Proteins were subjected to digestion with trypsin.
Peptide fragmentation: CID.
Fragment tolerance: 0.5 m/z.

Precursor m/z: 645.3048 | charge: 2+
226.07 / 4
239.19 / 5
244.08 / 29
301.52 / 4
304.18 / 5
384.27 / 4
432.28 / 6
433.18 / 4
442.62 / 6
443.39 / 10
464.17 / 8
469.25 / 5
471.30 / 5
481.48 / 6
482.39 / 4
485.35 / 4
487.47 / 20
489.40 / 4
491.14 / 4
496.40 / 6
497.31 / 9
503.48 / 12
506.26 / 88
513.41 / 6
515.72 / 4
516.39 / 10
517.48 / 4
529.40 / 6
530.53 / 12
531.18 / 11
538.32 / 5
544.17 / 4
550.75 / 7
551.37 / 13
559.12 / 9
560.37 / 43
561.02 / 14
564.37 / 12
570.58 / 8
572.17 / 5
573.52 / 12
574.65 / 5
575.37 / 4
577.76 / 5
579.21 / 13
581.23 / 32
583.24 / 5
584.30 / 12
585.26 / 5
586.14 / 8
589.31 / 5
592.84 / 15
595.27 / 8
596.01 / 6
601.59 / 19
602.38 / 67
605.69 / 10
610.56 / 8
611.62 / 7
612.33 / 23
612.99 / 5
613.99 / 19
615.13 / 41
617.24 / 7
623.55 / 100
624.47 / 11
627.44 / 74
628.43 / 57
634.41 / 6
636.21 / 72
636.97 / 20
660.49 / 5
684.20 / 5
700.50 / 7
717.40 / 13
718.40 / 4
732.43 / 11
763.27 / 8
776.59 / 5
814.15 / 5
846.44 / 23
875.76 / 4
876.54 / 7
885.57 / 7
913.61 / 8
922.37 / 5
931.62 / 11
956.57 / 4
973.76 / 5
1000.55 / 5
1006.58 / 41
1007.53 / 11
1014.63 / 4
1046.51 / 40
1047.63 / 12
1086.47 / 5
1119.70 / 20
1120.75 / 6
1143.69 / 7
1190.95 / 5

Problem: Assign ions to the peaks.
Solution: 244.08 (y2 +PK); 589.31 (y5 +TED); 717.40 (y6 +Q); 846.44 (y7 +E); 1006.58 (y8 +C[+57.0215]); 1119.70 (y9 +I); 560.37 (y9++); 573.52 (b5); 931.62 (b8 +QTE); 1046.51 (b9 +D); 1143.69 (b10 +P); 471.30 (y4-NH3); 913.61 (b8-H2O); 636.21 (parent-H2O++); 574.65 (b5 iso1); 718.40 (y6 iso1); 1007.53 (y8 iso1); 1047.63 (b9 iso1); 1120.75 (y9 iso1)

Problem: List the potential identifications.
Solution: VAIC[+57.0215]EQTEDPK 99%

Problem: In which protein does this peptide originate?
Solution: DNA mismatch repair protein MutS (mutS, P49849), residues 84 to 94.

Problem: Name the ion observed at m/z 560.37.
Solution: The signal at m/z 560.37 corresponds to y9++, namely the last 9 residues (ICEQTEDPK), charge 2+.

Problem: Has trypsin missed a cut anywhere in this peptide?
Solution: It has none.

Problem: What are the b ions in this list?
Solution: b5, b8, b9 and b10.